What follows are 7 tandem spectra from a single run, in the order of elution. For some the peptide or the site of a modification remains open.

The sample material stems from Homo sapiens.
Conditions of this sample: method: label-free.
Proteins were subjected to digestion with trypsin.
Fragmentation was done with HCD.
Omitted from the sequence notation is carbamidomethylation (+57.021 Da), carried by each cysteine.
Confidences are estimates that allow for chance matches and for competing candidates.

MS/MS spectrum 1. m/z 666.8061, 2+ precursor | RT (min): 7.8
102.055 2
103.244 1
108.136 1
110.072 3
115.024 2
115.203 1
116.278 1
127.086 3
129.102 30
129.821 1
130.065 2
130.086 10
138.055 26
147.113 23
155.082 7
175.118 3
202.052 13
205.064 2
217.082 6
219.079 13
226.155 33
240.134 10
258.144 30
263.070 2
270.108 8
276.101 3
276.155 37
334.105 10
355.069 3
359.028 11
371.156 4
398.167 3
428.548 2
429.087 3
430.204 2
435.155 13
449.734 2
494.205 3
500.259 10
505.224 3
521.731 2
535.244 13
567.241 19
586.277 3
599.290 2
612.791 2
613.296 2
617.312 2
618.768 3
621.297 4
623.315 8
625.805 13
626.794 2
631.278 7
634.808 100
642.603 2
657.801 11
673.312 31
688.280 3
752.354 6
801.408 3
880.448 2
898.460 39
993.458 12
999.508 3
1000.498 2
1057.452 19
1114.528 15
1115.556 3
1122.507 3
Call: AM[Oxidation]DTPKPAGGDEK
Assignment confidence: high, 99%
Annotation: immonium E 102.055 | y1-H2O 129.102 | y1-NH3 130.086 | y1 147.113 | b2-CH4SO 155.082 | int(DT) 217.082 | b2 219.079 | int(PK) 226.155 | y2-H2O 258.144 | int(M[Oxidation]D) 263.070 | b3-CH4SO 270.108 | y2 276.155 | b3 334.105 | b4-CH4SO 371.156 | int(PAGGD) 398.167 | b4 435.155 | y9^2+ 449.734 | y10^2+ 500.259 | y5 505.224 | p-CH4SO^2+ 634.808 | p-H2O^2+ 657.801 | y7 673.312 | y8 801.408 | y9-H2O 880.448 | y9 898.460 | b11-CH4SO 993.458 | y10 999.508 | b11 1057.452 | y11 1114.528 | b12-CH4SO 1122.507

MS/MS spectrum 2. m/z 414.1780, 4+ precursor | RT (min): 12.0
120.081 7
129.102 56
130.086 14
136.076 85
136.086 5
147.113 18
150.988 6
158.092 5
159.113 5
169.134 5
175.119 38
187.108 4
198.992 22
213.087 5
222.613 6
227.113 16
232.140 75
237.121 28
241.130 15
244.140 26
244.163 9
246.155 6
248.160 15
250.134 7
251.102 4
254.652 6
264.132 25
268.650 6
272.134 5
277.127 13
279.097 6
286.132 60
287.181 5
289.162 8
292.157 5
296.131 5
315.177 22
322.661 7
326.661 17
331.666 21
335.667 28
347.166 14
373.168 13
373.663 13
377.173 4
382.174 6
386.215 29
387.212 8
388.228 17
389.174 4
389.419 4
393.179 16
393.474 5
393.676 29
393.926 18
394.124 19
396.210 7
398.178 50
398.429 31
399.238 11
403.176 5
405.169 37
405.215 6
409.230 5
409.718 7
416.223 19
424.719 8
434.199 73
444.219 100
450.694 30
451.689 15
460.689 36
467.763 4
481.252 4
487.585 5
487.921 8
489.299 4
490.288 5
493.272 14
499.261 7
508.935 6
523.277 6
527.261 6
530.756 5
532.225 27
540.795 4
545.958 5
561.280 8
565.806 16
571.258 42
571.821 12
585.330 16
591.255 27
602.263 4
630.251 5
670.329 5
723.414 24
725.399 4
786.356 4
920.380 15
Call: SRAEM[Oxidation]YDDVHSDGR
Assignment confidence: high, 99%
Annotation: immonium Y 136.076 | b3^2+ 158.092 | y1 175.119 | b4^2+ 222.613 | b2-NH3 227.113 | y2 232.140 | b2 244.140 | int(YD-CO) 251.102 | y5-H2O^2+ 277.127 | int(YD) 279.097 | y5^2+ 286.132 | a3 287.181 | b5^2+ 296.131 | b3 315.177 | y6-H2O^2+ 326.661 | y6^2+ 335.667 | y3 347.166 | y7^2+ 393.179 | int(YDD) 394.124 | p-CH4SO^4+ 398.178 | p-CH4SO^4+ isotope 398.429 | a4 416.223 | y4 434.199 | b4 444.219 | y8^2+ 450.694 | y9^2+ 532.225 | y5 571.258 | b5 591.255 | y6 670.329

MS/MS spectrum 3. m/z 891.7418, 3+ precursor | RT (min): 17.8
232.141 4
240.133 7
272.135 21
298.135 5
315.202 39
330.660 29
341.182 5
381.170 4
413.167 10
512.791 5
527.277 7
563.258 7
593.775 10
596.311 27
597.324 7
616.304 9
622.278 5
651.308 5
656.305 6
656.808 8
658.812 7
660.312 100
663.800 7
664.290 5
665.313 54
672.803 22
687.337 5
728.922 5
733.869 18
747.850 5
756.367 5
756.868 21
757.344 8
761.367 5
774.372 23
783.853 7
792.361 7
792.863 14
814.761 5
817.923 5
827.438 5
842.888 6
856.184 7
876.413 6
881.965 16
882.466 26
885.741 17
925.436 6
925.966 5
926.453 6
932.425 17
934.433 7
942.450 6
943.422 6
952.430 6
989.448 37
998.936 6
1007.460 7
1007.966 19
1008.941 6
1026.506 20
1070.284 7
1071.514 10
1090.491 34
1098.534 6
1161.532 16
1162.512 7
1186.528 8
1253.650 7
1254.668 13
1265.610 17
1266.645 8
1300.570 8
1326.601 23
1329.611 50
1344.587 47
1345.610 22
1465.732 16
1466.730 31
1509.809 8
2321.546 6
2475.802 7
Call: RKSEDGTPAEDGTPAATGGSQPPSM[Oxidation]GR
Assignment confidence: high, 99%
Annotation: y2 232.141 | int(PAA) 240.133 | y6^2+ 330.660 | int(TPAA) 341.182 | int(PAED) 413.167 | y5 563.258 | b11^2+ 593.775 | y6-CH4SO 596.311 | b5 616.304 | b12^2+ 622.278 | b6-NH3 656.305 | y14-NH3^2+ 656.808 | y6 660.312 | b13-H2O^2+ 663.800 | b13-NH3^2+ 664.290 | y14^2+ 665.313 | b13^2+ 672.803 | b15-H2O^2+ 747.850 | b7-H2O 756.367 | b7-NH3 757.344 | b7 774.372 | b16-NH3^2+ 783.853 | b16^2+ 792.361 | y17-H2O^2+ 792.863 | b17^2+ 842.888 | p-H2O^3+ 885.741 | b9-NH3 925.436 | y9 932.425 | b20-H2O^2+ 934.433 | b9 942.450 | b20^2+ 943.422 | y10 989.448 | b21-NH3^2+ 998.936 | b21^2+ 1007.460 | b10 1071.514 | y11 1090.491 | y12 1161.532 | b11 1186.528 | b13-H2O 1326.601 | y14 1329.611 | b13 1344.587

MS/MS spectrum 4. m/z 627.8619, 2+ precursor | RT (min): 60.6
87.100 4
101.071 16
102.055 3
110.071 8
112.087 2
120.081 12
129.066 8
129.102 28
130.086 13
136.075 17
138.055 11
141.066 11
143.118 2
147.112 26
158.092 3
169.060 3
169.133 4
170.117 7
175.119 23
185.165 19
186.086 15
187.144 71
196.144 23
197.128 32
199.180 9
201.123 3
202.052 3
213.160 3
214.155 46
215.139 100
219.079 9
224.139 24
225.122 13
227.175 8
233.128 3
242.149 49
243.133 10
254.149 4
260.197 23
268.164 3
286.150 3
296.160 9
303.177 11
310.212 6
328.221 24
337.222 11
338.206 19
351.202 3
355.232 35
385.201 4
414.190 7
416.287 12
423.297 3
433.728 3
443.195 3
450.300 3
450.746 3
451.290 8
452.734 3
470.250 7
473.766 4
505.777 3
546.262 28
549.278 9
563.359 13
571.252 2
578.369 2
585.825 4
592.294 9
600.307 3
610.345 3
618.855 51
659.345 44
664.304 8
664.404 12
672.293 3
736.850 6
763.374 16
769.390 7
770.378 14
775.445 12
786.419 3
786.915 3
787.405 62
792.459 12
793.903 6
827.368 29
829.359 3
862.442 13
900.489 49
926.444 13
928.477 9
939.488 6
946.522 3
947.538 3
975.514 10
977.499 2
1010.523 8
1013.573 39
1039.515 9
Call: QLLLQLNQ[Deamidated]QR
Assignment confidence: medium, 70%
Also possible: QLLLQLN[Deamidated]QQR (very low, 25%)
Annotation, assuming the first: a1 101.071 | immonium R-NH3 112.087 | y1-NH3 158.092 | y1 175.119 | int(LL-CO) 199.180 | a2 214.155 | b2-H2O 224.139 | b2-NH3 225.122 | int(LL) 227.175 | b2 242.149 | y2-NH3 286.150 | y2 303.177 | b3-H2O 337.222 | b3-NH3 338.206 | b3 355.232 | y7^2+ 450.746 | b4-NH3 451.290 | y4 546.262 | b5-H2O 578.369 | p-H2O^2+ 618.855 | y5 659.345 | y6-NH3 770.378 | y6 787.405 | y7 900.489 | y8 1013.573

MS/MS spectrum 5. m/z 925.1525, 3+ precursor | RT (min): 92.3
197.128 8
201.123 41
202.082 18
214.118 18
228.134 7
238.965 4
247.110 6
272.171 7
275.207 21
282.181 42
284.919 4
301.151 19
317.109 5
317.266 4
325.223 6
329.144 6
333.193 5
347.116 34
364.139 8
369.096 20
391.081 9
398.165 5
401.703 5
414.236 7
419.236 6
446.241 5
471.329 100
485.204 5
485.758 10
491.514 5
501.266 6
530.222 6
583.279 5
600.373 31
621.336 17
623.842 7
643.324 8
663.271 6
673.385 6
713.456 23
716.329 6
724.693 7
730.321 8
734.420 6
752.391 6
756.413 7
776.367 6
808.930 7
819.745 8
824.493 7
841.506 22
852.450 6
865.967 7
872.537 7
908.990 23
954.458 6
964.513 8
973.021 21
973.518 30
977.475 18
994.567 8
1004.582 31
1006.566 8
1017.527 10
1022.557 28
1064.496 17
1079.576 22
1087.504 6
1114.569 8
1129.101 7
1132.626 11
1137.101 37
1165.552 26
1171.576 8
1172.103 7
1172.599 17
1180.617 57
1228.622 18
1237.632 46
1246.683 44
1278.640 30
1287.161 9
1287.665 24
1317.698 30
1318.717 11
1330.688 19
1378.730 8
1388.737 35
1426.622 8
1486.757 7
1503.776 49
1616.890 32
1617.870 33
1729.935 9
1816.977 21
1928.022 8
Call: ISVNSN[Deamidated]NVQSLLDAANQYQIEPVKK
Assignment confidence: fairly high, 90%
Also possible: ISVNSNN[Deamidated]VQSLLDAANQYQIEPVKK (very low, 5%)
Annotation, assuming the first: int(PV) 197.128 | b2 201.123 | int(NS) 202.082 | int(VN) 214.118 | int(VQ) 228.134 | y2 275.207 | b3-H2O 282.181 | int(SVN) 301.151 | int(NSN[Deamidated]) 317.109 | int(PVK) 325.223 | int(N[Deamidated]NV) 329.144 | b4 414.236 | y4 471.329 | b5 501.266 | y5 600.373 | y10^2+ 623.842 | y6 713.456 | y13^2+ 752.391 | y14^2+ 808.930 | y7-NH3 824.493 | y7 841.506 | y16^2+ 908.990 | y17-NH3^2+ 964.513 | y17^2+ 973.021 | y17^2+ isotope 973.518 | y8 1004.582 | y18^2+ 1022.557 | y19^2+ 1079.576 | y9 1132.626 | y20^2+ 1137.101 | y21-NH3^2+ 1172.103 | y21-NH3^2+ isotope 1172.599 | y21^2+ 1180.617 | y22-H2O^2+ 1228.622 | y22^2+ 1237.632 | y10 1246.683 | y23-NH3^2+ 1278.640 | y23^2+ 1287.161 | y23^2+ isotope 1287.665 | y11 1317.698 | y24^2+ 1330.688 | y12 1388.737 | y13-NH3 1486.757 | y13 1503.776 | y14 1616.890 | y15 1729.935 | y16 1816.977 | y17-NH3 1928.022

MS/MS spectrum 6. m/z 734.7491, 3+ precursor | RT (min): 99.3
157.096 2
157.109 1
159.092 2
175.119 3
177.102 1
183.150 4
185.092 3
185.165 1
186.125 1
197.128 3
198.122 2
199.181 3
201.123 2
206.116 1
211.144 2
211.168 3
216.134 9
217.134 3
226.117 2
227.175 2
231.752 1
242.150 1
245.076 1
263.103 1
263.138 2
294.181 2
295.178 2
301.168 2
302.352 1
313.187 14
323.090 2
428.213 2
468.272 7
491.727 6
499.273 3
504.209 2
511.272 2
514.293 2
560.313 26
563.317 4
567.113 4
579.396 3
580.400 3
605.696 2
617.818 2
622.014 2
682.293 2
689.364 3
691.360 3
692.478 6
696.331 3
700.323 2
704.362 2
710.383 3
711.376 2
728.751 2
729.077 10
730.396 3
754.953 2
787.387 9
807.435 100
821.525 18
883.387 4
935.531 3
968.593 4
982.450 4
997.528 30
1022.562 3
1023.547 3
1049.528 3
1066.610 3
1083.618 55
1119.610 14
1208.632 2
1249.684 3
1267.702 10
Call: RPVLLIEFDPSKPFSLTSR
Assignment confidence: high, 99%
Annotation: int(PS-CO) 157.096 | y1-H2O 157.109 | y1 175.119 | int(PS) 185.092 | int(PV) 197.128 | int(SK-H2O) 198.122 | int(LL-CO) 199.181 | int(SL) 201.123 | int(SK) 216.134 | int(SK) isotope 217.134 | int(LL) 227.175 | int(FD) 263.103 | int(PSK-H2O) 295.178 | int(PSK) 313.187 | int(DPSK) 428.213 | y8^2+ 468.272 | y10^2+ 560.313 | y5 563.317 | b5 579.396 | y11^2+ 617.818 | y12^2+ 691.360 | b6 692.478 | y6 710.383 | p-H2O^3+ 728.751 | p-NH3^3+ 729.077 | y7 807.435 | b7 821.525 | y8 935.531 | b8 968.593 | y9 1022.562 | b9 1083.618 | y10 1119.610 | b11-H2O 1249.684 | b11 1267.702

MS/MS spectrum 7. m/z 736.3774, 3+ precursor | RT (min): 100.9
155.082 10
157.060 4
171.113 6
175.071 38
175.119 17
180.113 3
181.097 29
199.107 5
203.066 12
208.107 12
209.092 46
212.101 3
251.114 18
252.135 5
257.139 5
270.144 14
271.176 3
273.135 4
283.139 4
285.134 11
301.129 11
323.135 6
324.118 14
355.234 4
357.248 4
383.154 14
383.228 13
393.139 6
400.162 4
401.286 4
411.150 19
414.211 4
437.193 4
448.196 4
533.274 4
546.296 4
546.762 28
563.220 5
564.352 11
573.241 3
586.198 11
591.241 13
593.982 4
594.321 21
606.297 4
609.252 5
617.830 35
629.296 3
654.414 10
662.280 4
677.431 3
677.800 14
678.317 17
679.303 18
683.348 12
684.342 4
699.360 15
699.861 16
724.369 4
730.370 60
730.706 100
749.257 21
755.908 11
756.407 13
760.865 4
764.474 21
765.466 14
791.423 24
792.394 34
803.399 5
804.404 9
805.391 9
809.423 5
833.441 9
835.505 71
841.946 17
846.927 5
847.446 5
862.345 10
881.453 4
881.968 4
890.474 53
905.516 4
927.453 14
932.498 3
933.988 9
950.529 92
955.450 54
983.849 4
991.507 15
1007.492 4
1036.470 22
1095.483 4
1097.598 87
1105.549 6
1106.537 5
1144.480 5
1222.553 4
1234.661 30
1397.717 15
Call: QPDSPTALYHFN[Deamidated]ASLYLLR
Assignment confidence: high, 99%
Annotation: int(PT-CO) 171.113 | int(DS-CO) 175.071 | y1 175.119 | int(PT-H2O) 181.097 | int(PT) 199.107 | int(DS) 203.066 | b2-H2O 208.107 | b2-NH3 209.092 | int(PTA-H2O) 252.135 | int(HF-CO) 257.139 | int(PTA) 270.144 | y2-NH3 271.176 | int(YH-CO) 273.135 | int(HF) 285.134 | int(YH) 301.129 | b3-H2O 323.135 | b3-NH3 324.118 | int(PTAL) 383.228 | int(HFN[Deamidated]) 400.162 | y3 401.286 | b4-NH3 411.150 | int(LYH) 414.211 | int(YHF) 448.196 | b10-H2O^2+ 546.762 | int(YHFN[Deamidated]) 563.220 | y4 564.352 | b6-NH3 609.252 | y10^2+ 617.830 | b11^2+ 629.296 | y5 677.431 | b12-H2O^2+ 677.800 | b7-H2O 679.303 | int(PTALYH) 683.348 | y11^2+ 699.360 | y11^2+ isotope 699.861 | p-H2O^3+ 730.370 | p-NH3^3+ 730.706 | y12^2+ 755.908 | y12^2+ isotope 756.407 | y6 764.474 | y13^2+ 791.423 | b8-H2O 792.394 | y14-NH3^2+ 833.441 | y7 835.505 | y14^2+ 841.946 | y15-NH3^2+ 881.968 | y15^2+ 890.474 | y16^2+ 933.988 | y8 950.529 | b9-H2O 955.450 | y17^2+ 991.507 | y9 1097.598 | y10 1234.661 | y11 1397.717